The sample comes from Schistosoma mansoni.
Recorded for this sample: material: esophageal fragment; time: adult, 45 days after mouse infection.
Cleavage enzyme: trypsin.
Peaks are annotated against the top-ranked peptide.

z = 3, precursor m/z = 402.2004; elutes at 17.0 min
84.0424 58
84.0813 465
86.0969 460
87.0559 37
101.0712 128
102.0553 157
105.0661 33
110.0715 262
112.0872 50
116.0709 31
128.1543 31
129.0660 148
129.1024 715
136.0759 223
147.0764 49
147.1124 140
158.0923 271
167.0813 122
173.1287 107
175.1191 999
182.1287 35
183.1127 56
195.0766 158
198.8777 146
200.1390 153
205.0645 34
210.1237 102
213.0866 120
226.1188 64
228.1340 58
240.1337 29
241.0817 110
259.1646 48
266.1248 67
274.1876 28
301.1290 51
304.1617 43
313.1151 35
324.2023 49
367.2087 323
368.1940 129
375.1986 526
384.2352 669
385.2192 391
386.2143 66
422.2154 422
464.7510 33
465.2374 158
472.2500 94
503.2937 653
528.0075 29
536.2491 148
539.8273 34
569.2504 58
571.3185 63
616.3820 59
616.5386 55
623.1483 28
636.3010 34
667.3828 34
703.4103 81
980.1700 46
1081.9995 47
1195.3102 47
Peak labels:
175.1191	y1 +R
304.1617	y2 +E
375.1986	y3 +A
503.2937	y4 +K
616.3820	y5 +I
703.4103	y6 +S
158.0923	y1-17
464.7510	y8-18(2+)
465.2374	y8-17(2+)
241.0817	b2-18
102.0553	a1
84.0813	imm. K-17
86.0969	imm. L/I
101.0712	imm. Q
112.0872	imm. R-17
Assignment: EEQDSIKAER (0.99)
Chemical formula: C48H81N15O21
Calculated mass: 1203.5731 Da
Precursor mass error: +5.2 ppm
Share of listed intensity explained: 42%
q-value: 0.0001
Source protein: Mitochondrial proton/calcium exchanger protein (A0A5K4F3M2)
Protein positions: 449-458
Organism: Schistosoma mansoni